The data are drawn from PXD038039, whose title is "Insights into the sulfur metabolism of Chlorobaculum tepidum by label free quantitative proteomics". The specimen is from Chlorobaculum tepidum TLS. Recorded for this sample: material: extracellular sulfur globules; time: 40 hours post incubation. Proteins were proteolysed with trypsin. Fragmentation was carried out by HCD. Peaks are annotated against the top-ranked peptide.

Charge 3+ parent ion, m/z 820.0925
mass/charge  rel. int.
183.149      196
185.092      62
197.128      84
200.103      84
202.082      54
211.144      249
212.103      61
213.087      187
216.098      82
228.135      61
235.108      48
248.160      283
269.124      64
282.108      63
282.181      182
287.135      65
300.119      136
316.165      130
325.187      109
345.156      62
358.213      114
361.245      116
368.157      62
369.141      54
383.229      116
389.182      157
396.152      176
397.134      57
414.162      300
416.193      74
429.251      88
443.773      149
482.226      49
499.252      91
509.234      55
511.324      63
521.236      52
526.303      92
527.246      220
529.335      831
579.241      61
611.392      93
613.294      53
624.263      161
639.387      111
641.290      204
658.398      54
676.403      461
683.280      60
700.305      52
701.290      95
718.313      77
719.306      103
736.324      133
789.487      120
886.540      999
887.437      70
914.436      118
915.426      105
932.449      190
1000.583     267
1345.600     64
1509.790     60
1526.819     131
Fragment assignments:
y8 886.540
y5 529.335
y6 676.403
int PDSN 414.162
y2 248.160
y9 1000.583
int PL 211.144
int PDSNL 527.246
int PDSNLN 641.290
int PL-CO 183.149
b10 932.449
int PD 213.087
int PAI 282.181
y8(2+) 443.773
int PDS 300.119
b8 736.324
y14 1526.819
int FPA 316.165
y7 789.487
b10-H2O 914.436
int PAIT 383.229
y3 361.245
int PLF 358.213
int PLFPAI 639.387
int LNP 325.187
b10-NH3 915.426
b8-NH3 719.306
int PLFPA 526.303
int LFPA 429.251
int PV 197.128
b3 200.103
int TN 216.098
b8-H2O 718.313
b5-H2O 416.193
b4 287.135
b14 1345.600
b4-H2O 269.124
int PDS-H2O 282.108
y5-H2O 511.324
int PD-CO 185.092
int NL 228.135
int NP 212.103
y14-NH3 1509.790
int SN 202.082
y6-H2O 658.398
b6 521.236
int SF 235.108
Candidate sequences:
#1 AGASFSTNPVPDSNLNPLFPAITK, 0.99
Intensity explained: 84%
Cleavages seen: 13 of 23
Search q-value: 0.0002
From protein: Toluene transport protein, putative (CT2230, Q8KAD3)
Position in protein: 390-413
Organism: Chlorobaculum tepidum
Neutral mass: 2457.256 Da
Order taken from the database: A1-A3, F5-S6, T7-N8, P9-V10, P11-N14, P20-A21, T23-K24